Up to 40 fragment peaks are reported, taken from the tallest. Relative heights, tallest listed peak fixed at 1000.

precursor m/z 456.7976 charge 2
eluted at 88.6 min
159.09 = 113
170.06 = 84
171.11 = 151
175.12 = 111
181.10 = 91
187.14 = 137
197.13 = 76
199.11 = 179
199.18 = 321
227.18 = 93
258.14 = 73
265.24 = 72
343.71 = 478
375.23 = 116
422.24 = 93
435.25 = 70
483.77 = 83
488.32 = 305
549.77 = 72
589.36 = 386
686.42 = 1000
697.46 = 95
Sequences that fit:
1) ILPTILSR	98%
Calculated mass: 911.5804 Da
Error: +0.3 ppm
Matched intensity: 77%
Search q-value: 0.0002
What each peak is:
175.12 → y1
375.23 → y3
488.32 → y4
589.36 → y5
686.42 → y6
343.71 → y6²⁺
227.18 → b2
199.18 → a2
171.11 → internal PT-CO
181.10 → internal PT-H2O
199.11 → internal PT

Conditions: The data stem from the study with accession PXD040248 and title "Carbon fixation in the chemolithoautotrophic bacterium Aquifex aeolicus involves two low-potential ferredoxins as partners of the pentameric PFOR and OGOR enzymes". The sample analysed here came from Aquifex aeolicus. Sample details: strain: VF5; material: cells; medium: SME mineral medium with H2/CO2 and thiosulfate; time: late exponential phase; extract: soluble fraction. Protease for the digest: trypsin. Fragment spectra were generated by HCD and measured on Q Exactive.